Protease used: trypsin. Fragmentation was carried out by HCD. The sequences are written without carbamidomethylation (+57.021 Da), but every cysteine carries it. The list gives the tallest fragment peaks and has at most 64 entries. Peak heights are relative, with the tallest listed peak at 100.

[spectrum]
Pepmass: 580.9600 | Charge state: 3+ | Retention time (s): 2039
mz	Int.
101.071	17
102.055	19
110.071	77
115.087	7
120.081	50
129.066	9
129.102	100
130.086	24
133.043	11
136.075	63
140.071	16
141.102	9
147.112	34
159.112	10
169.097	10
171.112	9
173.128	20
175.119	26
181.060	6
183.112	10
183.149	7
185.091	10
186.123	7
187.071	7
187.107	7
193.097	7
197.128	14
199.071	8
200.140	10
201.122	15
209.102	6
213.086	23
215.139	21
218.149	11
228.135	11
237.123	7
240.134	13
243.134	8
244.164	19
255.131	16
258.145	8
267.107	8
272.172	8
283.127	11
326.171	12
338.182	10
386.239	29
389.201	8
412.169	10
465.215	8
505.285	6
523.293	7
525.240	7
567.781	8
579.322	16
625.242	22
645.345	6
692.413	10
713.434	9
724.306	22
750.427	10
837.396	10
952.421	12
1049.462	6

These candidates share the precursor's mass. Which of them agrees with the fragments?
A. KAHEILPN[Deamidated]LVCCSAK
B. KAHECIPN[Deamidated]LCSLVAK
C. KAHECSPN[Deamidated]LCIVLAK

It is A, KAHEILPN[Deamidated]LVCCSAK. The number of matched b and y ions is 12 for A, 4 for B and 3 for C.

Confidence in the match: 0.90
Explained peaks: 102.055 (immonium E) | 110.071 (immonium H) | 129.102 (y1-H2O+) | 130.086 (y1-NH3+) | 133.043 (immonium C(cam)) | 147.112 (y1+) | 183.112 (b2-NH3+) | 200.140 (b2+) | 201.122 (y2-NH3+) | 218.149 (y2+) | 326.171 (int(LPN[Deamidated])) | 465.215 (y4+) | 525.240 (y9++) | 579.322 (b5+) | 625.242 (y5+) | 692.413 (b6+) | 724.306 (y6+) | 837.396 (y7+) | 952.421 (y8+) | 1049.462 (y9+)